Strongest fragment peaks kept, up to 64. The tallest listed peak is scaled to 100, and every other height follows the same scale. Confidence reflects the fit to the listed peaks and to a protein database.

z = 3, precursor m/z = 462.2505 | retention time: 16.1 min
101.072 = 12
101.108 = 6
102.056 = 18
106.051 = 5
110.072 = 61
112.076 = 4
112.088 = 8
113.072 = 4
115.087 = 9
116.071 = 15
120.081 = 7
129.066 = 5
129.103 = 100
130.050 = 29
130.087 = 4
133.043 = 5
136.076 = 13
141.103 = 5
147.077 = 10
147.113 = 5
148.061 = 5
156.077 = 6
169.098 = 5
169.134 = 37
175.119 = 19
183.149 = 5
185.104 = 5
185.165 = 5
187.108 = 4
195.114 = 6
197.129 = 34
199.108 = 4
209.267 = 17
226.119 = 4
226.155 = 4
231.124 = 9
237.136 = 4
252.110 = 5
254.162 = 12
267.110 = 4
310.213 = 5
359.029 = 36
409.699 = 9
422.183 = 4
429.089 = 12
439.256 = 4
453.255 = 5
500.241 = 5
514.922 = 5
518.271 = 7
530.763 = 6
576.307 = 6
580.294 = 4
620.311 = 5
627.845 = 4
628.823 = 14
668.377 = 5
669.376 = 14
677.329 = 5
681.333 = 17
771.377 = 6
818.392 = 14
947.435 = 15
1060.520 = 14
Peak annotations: 101.072 (imm Q), 101.108 (a1), 102.056 (imm E), 106.051 (y1), 110.072 (imm H), 112.088 (imm R-NH3), 136.076 (imm Y), 226.155 (b2), 310.213 (int PVI), 409.699 (y6++), 439.256 (int PVIE), 518.271 (y4), 530.763 (y8++), 580.294 (y9++), 620.311 (y10-NH3++), 628.823 (y10++), 681.333 (y5), 818.392 (y6), 947.435 (y7), 1060.520 (y8)
Peptide matches: {"KPVIEHYRQQS": "firm"}
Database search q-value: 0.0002
Precursor neutral mass: 1383.730 Da
Residues the ladder does not order: R8-Q10

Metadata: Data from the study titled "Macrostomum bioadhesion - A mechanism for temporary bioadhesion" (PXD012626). The analysed material came from Macrostomum lignano. The sample: strain: DV1; material: tail tissue; extract: deglycosylated. Proteins were subjected to digestion with Lys-N. The mass spectrometer used was Q Exactive, with HCD as the fragmentation method.